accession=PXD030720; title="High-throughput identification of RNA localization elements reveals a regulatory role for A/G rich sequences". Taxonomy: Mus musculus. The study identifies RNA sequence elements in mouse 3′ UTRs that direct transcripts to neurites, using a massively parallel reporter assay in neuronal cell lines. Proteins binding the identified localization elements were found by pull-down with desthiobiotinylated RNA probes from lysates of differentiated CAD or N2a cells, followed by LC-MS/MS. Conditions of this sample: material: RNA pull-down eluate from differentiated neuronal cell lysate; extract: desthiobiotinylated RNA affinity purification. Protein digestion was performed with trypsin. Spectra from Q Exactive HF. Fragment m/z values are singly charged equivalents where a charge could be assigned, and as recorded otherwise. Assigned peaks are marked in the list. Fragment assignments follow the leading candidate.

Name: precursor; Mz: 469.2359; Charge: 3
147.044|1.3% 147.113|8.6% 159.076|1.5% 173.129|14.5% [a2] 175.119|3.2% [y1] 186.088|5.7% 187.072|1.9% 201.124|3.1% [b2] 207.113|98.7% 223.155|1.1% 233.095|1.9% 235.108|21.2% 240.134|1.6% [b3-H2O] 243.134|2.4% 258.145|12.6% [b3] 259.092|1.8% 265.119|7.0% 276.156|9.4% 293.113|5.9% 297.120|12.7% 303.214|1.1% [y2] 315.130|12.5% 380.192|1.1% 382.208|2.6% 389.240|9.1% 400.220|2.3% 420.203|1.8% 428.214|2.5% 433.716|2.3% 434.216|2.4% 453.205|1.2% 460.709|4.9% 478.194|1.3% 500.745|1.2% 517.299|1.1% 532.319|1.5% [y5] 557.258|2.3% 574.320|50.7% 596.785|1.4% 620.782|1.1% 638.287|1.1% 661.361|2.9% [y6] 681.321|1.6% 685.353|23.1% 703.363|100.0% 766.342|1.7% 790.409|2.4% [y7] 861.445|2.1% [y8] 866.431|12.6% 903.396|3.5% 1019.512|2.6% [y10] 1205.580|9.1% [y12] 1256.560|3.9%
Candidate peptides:
#1 SLGESAAEEGTAKR, probability 90%
Matched intensity: 12%; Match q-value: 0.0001; Measured neutral mass: 1404.686 Da